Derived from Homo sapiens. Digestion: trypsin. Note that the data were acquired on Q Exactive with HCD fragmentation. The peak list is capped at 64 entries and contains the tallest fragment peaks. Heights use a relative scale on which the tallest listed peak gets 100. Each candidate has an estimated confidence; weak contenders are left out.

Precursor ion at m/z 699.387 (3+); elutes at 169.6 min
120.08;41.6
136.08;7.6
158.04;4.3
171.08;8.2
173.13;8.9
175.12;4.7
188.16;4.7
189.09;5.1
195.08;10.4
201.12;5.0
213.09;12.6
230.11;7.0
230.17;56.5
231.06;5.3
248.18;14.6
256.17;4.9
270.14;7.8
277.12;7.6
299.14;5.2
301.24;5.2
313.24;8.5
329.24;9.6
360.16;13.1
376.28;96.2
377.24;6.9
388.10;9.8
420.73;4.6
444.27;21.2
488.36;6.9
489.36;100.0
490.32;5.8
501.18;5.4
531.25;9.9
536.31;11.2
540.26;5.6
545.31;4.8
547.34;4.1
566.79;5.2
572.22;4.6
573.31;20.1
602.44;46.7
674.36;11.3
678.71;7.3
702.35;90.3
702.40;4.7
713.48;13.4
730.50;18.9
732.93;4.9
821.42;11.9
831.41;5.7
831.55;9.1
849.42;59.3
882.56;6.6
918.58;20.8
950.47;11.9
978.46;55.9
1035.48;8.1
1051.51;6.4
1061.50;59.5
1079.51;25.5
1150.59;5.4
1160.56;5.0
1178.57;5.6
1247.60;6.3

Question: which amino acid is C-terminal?
K (lysine).

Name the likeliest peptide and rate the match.
1. (tmt)-VDEEFETVSTQLLK(tmt)	confident, 99%

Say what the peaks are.
imm(F) at 120.08, int(ST-H2O) at 171.08, int(TV-CO) at 173.13, int(ST) at 189.09, int(TV) at 201.12, int(TQ) at 230.11, whole tag at 230.17, int(EF) at 277.12, a1 at 301.24, b1 at 329.24, y1 at 376.28, b2 at 444.27, y2 at 489.36, a3 at 545.31, b3 at 573.31, y3 at 602.44, a4 at 674.36, b4 at 702.35, y4-NH3 at 713.48, y4 at 730.50, a5 at 821.42, b5-H2O at 831.41, y5 at 831.55, b5 at 849.42, y6 at 918.58, a6 at 950.47, b6 at 978.46, a7 at 1051.51, b7-H2O at 1061.50, b7 at 1079.51, a8 at 1150.59, b8-H2O at 1160.56, b8 at 1178.57, b9-H2O at 1247.60

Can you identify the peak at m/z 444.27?
m/z 444.27 corresponds to b2, i.e. the first 2 residues (VD), charge 1+.